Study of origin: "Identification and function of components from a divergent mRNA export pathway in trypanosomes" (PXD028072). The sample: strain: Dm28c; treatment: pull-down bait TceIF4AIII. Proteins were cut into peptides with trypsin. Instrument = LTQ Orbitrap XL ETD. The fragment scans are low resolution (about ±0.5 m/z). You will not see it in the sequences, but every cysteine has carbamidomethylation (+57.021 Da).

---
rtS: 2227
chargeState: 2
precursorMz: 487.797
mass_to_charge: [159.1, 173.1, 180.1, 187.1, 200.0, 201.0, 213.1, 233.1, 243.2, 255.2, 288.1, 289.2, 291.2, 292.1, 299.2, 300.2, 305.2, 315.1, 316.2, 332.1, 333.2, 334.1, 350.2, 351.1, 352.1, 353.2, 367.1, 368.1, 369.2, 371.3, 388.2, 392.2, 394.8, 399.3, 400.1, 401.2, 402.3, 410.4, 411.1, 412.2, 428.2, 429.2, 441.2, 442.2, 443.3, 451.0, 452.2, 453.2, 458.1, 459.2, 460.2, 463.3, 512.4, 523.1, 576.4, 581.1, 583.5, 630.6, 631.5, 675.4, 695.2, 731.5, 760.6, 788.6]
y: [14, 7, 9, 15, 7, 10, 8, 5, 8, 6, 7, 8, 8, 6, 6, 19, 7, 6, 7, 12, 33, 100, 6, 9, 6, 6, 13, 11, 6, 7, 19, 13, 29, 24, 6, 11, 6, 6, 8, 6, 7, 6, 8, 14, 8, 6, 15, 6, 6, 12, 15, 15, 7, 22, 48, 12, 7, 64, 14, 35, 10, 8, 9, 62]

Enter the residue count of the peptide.
10 residues long.

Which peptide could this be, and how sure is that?
#1 SVLVIATGSK | confident

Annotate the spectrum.
788.6 y8
576.4 y6
675.4 y7
394.8 y8++
399.3 b4
300.2 b3
187.1 b2
463.3 y5
159.1 a2
392.2 y4
291.2 y3
583.5 b6
371.3 a4
512.4 b5
400.1 b4 M+1

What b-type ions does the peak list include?
b2, b3, b4, b5 and b6.

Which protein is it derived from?
Glucosamine-6-phosphate isomerase (TCDM_02681, V5BVI6), residues 198 to 207.

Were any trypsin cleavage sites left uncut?
It has none.